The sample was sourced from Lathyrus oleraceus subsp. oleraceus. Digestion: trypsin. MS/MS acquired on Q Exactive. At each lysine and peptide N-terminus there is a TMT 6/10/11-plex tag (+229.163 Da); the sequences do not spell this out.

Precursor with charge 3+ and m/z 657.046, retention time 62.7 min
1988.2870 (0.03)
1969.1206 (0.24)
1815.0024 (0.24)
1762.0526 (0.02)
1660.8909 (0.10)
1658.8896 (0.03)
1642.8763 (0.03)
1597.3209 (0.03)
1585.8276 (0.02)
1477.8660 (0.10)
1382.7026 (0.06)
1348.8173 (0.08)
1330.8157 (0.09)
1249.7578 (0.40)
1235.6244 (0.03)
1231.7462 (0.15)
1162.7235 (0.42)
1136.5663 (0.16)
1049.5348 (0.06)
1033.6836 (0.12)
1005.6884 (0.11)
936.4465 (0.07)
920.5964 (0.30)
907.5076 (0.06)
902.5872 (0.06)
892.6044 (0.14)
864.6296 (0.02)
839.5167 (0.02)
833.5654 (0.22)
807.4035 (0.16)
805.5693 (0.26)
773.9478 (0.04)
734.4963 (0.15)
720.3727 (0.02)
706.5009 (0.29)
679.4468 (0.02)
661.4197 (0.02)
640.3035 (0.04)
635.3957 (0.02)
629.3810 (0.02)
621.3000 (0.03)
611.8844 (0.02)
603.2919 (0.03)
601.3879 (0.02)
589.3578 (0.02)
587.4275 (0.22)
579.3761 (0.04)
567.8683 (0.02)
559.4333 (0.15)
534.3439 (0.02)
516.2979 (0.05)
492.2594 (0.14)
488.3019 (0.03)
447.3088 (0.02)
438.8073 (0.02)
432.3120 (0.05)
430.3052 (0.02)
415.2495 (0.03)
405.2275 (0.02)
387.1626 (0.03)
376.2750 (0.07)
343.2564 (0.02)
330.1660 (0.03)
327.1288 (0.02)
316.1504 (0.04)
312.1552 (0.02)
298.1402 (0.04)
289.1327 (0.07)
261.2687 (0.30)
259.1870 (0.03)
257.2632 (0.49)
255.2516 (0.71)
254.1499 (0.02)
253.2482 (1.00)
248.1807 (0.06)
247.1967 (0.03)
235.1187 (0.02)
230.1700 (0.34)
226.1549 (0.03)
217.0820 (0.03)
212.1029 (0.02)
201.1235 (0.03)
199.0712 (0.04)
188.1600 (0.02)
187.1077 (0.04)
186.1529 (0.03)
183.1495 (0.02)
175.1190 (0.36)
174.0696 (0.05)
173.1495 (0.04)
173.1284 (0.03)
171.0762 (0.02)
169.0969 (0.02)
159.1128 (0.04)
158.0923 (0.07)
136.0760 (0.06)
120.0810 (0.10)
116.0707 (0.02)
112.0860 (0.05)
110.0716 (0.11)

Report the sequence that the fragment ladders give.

Neutral mass 1968.116 Da (precursor m/z 657.046, 3+).

Reading from the C-terminal end, the y series starts at water plus a proton (19.018):
y1 175.1190: +156.1012 = R
y3 405.2275: +230.1085 = a gap (could be E + T, or M + V, in either order)
y4 492.2594: +87.0319 = S
y5 621.3000: +129.0406 = E
y6 720.3727: +99.0727 = V
y7 807.4035: +87.0308 = S
y8 936.4465: +129.0430 = E
y9 1049.5348: +113.0883 = L/I
y10 1136.5663: +87.0315 = S
y11 1235.6244: +99.0581 = V
y12 1382.7026: +147.0782 = F
Beyond the last y ion, up to the whole peptide (MH+): 586.42 = K(+229.16) with the terminal +229.16

From a start of one proton (1.007), the b ions read from the N-terminal end:
b1 587.4275: +586.4202 = K(+229.16) with the terminal +229.16
b2 734.4963: +147.0688 = F
b3 833.5654: +99.0691 = V
b4 920.5964: +87.0310 = S
b5 1033.6836: +113.0872 = L/I
b6 1162.7235: +129.0399 = E
b7 1249.7578: +87.0343 = S
b8 1348.8173: +99.0595 = V
b9 1477.8660: +129.0487 = E

Partial sequence: KFVSLESVES<gap 230.1085>R. L = Leu or Ile.

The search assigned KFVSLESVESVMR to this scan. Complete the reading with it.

230.1085: VM, 230.109 by calculation
Whole peptide: calculated 1968.112 Da, measured 1968.116.

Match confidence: firm, 99%
Peaks accounted for: 1162.7235 (b6); 1249.7578 (b7); 175.1190 (y1); 230.1700 (tag ion); 920.5964 (b4); 706.5009 (a2); 805.5693 (a3); 1969.1206 (prec); 587.4275 (b1); 833.5654 (b3); 1136.5663 (y10); 807.4035 (y7); 734.4963 (b2); 1231.7462 (b7-H2O); 559.4333 (a1); 892.6044 (a4); 492.2594 (y4); 1033.6836 (b5); 1005.6884 (a5); 120.0810 (imm. F); 1477.8660 (b9); 1330.8157 (b8-H2O); 1348.8173 (b8); 158.0923 (y1-NH3); 936.4465 (y8); 289.1327 (y2-NH3); 1049.5348 (y9); 902.5872 (b4-H2O); 1382.7026 (y12); 112.0860 (imm. R-NH3); 159.1128 (internal VS-CO); 199.0712 (internal ES-H2O); 298.1402 (internal ESV-H2O); 316.1504 (internal ESV); 187.1077 (internal VS); 773.9478 (b10-H2O^2+); 1235.6244 (y11); 173.1284 (internal SL-CO); 201.1235 (internal SL); 621.3000 (y5); 217.0820 (internal ES); 330.1660 (internal SLE); 603.2919 (y5-H2O); 312.1552 (internal SLE-H2O); 720.3727 (y6); 405.2275 (y3); 169.0969 (internal VS-H2O)